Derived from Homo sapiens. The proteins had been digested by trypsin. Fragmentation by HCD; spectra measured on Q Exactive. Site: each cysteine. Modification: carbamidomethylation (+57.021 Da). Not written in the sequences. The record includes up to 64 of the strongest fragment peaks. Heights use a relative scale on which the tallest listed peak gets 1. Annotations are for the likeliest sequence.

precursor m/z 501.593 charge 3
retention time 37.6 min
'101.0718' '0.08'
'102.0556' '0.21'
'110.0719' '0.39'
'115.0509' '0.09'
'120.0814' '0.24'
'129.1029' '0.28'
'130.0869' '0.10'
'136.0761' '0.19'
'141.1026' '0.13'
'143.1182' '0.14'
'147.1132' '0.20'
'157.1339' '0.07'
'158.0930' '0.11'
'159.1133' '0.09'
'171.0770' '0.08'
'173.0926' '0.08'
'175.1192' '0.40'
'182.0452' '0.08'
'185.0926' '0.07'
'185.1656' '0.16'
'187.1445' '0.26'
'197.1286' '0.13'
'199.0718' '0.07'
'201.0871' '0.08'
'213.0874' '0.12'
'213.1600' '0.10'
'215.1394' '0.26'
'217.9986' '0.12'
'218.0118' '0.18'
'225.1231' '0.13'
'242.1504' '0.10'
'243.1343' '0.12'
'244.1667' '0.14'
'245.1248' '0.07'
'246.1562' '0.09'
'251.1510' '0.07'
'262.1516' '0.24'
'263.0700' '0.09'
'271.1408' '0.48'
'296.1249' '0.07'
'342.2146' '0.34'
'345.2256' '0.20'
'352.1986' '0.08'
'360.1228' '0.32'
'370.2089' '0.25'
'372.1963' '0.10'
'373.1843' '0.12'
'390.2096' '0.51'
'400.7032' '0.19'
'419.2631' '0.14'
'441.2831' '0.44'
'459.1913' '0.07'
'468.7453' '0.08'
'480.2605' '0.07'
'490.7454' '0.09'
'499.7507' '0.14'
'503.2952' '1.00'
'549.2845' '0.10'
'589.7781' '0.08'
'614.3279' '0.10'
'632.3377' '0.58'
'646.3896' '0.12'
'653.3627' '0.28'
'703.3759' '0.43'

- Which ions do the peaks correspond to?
  y1 175.1192, y2 262.1516, y3 390.2096, y4 503.2952, y5 632.3377, y6 703.3759, b2 342.2146, b3 441.2831, b5 653.3627, b6(2+) 400.7032, y1-NH3 158.0930, y2-NH3 245.1248, y3-H2O 372.1963, y3-NH3 373.1843, y5-H2O 614.3279, precursor-CH4SO(3+) 480.2605, int. AE-CO 173.0926, int. PD-CO 185.0926, int. VP 197.1286, int. AE 201.0871, int. PD 213.0874, int. EI-CO 215.1394, int. EI-H2O 225.1231, int. IQ 242.1504, int. EI 243.1343, int. DM[+15.9949] 263.0700, int. PDM[+15.9949] 360.1228, int. VPDM[+15.9949] 459.1913, Imm-Q 101.0718, Imm-E 102.0556

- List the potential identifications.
  VK[+114.0429]VPDM[+15.9949]AEIQSR 0.99